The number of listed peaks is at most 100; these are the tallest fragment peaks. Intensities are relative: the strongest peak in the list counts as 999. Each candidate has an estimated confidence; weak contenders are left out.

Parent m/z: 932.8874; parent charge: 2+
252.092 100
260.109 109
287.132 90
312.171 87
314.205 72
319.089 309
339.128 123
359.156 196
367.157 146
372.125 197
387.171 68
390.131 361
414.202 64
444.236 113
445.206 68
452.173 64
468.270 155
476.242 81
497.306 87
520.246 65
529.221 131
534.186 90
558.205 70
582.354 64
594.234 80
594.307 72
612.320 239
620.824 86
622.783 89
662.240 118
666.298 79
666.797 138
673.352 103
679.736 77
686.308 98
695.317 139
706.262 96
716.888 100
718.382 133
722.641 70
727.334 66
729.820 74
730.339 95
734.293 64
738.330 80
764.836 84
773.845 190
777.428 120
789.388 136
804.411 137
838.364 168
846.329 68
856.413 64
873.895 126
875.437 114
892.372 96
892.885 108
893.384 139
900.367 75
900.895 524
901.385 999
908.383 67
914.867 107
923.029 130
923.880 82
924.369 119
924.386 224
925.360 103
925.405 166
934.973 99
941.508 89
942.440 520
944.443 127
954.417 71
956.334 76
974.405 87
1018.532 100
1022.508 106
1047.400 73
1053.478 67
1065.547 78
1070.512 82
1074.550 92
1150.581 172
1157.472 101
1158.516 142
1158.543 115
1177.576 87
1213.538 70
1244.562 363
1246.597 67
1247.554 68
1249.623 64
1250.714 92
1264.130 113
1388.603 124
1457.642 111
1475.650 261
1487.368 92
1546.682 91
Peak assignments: 372.125 (b3-H2O) | 390.131 (b3) | 468.270 (y4) | 534.186 (b5) | 594.307 (y6-H2O) | 612.320 (y6) | 622.783 (y12++) | 666.298 (y13++) | 686.308 (y14-NH3++) | 729.820 (y15-NH3++) | 738.330 (y15++) | 764.836 (y16-H2O++) | 773.845 (y16++) | 838.364 (y17++) | 900.895 (prec-CH4SO++) | 923.880 (prec-H2O++) | 924.369 (prec-NH3++) | 925.405 (y9-NH3) | 942.440 (y9) | 1053.478 (y10-NH3) | 1070.512 (y10) | 1244.562 (y12) | 1388.603 (y14) | 1457.642 (y15-H2O) | 1475.650 (y15) | 1546.682 (y16)
Possible identities:
#1 (+42.01)-M(+15.99)EASGSSSQSQDSGGVHR: 0.99
Mods: acetylation on the N-terminus and oxidation on M1 | Matched intensity: 35% | Bond coverage: 10 of 17 | Observed mass: 1863.760 Da

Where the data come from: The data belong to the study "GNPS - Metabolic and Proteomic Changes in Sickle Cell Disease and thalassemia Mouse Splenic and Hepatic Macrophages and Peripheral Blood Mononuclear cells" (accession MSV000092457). The sample material stems from Mus musculus. The study asks how macrophage metabolism and proteome are reprogrammed in two mouse models of beta-globin disorders: Berkeley sickle cell mice (Berk-ss) and beta-thalassemia mice (Hbbth3/+). Both are compared with background C57BL6/J mice. Spleen macrophages, liver macrophages and peripheral blood mononuclear cells were profiled by metabolomics and proteomics. Recorded for this sample: material: spleen macrophages; health: beta-thalassemia; genotype: Hbbth3/+ (heterozygous beta1/beta2 globin deletion). Protease for the digest: trypsin. Instrument for these spectra: timsTOF Pro 2.